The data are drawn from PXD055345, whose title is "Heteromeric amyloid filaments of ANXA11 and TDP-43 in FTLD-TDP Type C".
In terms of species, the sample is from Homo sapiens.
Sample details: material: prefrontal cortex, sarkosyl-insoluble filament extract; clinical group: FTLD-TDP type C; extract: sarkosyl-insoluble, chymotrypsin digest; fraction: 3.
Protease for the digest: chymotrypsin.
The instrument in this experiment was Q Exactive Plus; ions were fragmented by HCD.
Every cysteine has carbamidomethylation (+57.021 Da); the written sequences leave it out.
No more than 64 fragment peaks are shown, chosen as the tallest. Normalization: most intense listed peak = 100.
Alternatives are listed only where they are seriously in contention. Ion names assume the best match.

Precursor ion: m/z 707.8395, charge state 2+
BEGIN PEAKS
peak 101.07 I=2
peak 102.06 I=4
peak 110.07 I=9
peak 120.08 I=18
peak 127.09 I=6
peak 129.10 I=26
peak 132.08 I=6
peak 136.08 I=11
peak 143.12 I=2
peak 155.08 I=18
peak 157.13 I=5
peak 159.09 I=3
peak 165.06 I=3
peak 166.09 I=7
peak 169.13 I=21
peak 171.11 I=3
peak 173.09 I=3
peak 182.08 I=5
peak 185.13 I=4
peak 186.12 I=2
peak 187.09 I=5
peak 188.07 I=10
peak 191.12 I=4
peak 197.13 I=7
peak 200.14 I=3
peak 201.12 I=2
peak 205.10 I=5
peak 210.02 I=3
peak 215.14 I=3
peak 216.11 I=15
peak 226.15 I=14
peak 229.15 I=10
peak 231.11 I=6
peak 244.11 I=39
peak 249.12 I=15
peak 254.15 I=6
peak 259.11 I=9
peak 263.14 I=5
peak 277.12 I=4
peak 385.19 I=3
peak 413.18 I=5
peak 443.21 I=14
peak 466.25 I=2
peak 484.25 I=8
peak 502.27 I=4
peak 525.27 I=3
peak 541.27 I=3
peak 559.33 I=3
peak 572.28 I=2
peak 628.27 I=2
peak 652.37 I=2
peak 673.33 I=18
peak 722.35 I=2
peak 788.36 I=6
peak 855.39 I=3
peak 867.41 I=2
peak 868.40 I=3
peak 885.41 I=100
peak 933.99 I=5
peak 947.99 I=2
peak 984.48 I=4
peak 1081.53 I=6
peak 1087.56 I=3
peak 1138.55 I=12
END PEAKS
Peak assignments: 102.06 = a1 | 120.08 = immonium F | 127.09 = int. GP-28 | 136.08 = immonium Y | 155.08 = int. GP | 169.13 = int. PV-28 | 173.09 = int. TA | 182.08 = y1 | 197.13 = int. PV | 205.10 = int. FG | 249.12 = a2 | 254.15 = int. GPV | 259.11 = b2-18 | 277.12 = b2 | 413.18 = b4-18 | 443.21 = y7(2+) | 541.27 = y9(2+) | 572.28 = y4 | 673.33 = y5 | 788.36 = y6 | 885.41 = y7 | 984.48 = y8 | 1081.53 = y9 | 1138.55 = y10
Putative IDs:
#1 EFGPVPDTARYY: 0.90
Modifications: none | Chemical formula: C66H91N15O20 | Precursor mass error: +5.6 ppm | Intensity explained: 56% | Taxon: Homo sapiens | Precursor neutral mass: 1413.664 Da | Termini: one end was not made by the enzyme